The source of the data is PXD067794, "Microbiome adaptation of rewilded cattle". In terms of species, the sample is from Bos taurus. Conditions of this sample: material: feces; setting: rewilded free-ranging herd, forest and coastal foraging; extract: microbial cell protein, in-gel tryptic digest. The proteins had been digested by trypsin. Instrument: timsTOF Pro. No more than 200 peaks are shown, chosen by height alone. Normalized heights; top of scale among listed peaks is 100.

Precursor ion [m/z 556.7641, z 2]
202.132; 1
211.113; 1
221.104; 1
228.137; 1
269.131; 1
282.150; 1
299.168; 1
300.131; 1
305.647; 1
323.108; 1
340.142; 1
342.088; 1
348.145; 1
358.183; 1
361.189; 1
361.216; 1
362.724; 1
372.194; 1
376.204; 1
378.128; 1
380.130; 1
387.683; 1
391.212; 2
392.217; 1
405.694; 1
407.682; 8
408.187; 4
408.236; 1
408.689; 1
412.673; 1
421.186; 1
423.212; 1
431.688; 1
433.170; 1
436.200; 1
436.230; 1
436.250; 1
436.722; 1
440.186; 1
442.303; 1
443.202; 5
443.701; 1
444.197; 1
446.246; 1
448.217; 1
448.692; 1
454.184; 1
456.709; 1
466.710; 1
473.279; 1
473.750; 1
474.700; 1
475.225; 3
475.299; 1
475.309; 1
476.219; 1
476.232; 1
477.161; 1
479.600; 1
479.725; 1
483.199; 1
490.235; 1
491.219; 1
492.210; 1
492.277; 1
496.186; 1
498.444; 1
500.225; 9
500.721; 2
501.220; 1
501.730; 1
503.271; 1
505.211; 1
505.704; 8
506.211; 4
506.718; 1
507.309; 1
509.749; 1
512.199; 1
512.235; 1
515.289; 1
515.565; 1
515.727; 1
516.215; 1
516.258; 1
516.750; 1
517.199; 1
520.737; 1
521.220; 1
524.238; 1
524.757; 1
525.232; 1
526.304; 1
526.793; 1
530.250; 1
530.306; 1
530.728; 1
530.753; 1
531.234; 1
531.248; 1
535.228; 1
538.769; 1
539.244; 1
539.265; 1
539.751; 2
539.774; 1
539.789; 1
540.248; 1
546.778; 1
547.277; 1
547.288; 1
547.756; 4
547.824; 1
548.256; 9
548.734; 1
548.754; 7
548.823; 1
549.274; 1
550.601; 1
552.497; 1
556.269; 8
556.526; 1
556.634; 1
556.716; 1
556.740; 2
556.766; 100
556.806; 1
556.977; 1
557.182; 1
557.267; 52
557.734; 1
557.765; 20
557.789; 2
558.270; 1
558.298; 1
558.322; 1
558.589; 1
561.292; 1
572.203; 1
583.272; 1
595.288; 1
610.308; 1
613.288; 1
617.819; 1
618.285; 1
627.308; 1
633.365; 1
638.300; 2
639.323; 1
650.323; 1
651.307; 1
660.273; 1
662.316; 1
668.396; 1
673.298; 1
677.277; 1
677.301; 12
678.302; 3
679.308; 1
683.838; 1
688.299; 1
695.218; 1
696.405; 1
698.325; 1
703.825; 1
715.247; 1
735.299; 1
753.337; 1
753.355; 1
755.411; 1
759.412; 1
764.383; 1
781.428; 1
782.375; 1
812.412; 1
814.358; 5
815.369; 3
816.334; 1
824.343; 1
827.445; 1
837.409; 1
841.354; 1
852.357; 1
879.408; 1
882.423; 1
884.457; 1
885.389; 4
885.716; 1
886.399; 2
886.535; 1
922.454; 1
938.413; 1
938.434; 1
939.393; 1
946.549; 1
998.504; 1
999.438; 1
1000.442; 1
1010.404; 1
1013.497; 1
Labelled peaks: 361.189 = y3 | 475.225 = y4 | 677.301 = y5 | 814.358 = y6 | 407.682 = y6++ | 885.389 = y7 | 443.202 = y7++ | 999.438 = y8 | 500.225 = y8++ | 228.137 = b2 | 299.168 = b3 | 436.230 = b4 | 638.300 = b5 | 938.413 = b8 | 660.273 = y5-NH3 | 491.219 = y8-H2O++ | 282.150 = b3-NH3 | 408.236 = a4 | 610.308 = a5 | 547.756 = prec-H2O++ | 548.256 = prec-NH3++ | 556.766 = prec++ | 340.142 = internal HW[+15.9949] | 454.184 = internal HW[+15.9949]N | 408.187 = y6++ isotope | 408.689 = y6++ 2nd isotope | 443.701 = y7++ isotope | 548.754 = prec-NH3++ isotope | 678.302 = y5 isotope | 679.308 = y5 2nd isotope | 815.369 = y6 isotope | 886.399 = y7 isotope | 1000.442 = y8 isotope
Likeliest peptide: LNAHW[+15.9949]NGER
Reliability: 90%
Other candidates: none found
Molecular formula: C47H69N17O15; Precursor error: -2.0 ppm; Share of listed intensity explained: 51%; From protein: Myeloperoxidase (MPO, A6QPT4); Taxon: Bos taurus; Residues the ladder does not order: G7-E8